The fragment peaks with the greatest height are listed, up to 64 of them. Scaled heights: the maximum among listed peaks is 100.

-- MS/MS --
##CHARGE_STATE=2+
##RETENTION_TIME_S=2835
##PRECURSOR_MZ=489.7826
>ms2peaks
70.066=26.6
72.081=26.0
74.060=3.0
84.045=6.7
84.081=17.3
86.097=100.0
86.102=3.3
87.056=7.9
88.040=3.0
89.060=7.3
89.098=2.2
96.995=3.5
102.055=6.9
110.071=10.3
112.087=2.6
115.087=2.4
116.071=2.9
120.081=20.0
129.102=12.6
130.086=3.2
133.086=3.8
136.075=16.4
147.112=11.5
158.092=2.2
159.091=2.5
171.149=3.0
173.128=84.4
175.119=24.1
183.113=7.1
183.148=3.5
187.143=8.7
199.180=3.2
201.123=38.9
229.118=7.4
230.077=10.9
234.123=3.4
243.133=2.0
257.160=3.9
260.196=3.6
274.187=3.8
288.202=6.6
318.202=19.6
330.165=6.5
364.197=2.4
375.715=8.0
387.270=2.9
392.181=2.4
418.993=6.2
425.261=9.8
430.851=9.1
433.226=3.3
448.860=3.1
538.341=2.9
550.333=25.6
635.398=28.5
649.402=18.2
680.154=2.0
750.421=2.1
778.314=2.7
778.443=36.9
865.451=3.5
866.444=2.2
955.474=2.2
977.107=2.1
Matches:
#1 SLEVYLVR 99%
Modifications: none
Elemental formula: C45H75N11O13
Bonds covered: 6 of 7
Measured neutral mass: 977.551 Da
Residues the ladder does not order: S1-L2
Labelled peaks: immonium V at 72.081; immonium E-H2O at 84.045; immonium L/I at 86.097; immonium E at 102.055; immonium R-NH3 at 112.087; immonium Y at 136.075; y1-NH3 at 158.092; a2 at 173.128; y1 at 175.119; b2-H2O at 183.113; b2 at 201.123; int. EV at 229.118; int. LE at 243.133; y2-NH3 at 257.160; y2 at 274.187; b3 at 330.165; y3 at 387.270; int. EVY at 392.181; y4 at 550.333; y5 at 649.402; y6 at 778.443

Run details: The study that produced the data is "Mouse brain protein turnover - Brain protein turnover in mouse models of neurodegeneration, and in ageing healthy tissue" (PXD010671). Organism: Mus musculus. Sample conditions: medium: heavy lysine (13C6-lysine) diet. Protease used: trypsin. Instrument: Q Exactive; fragmentation: HCD.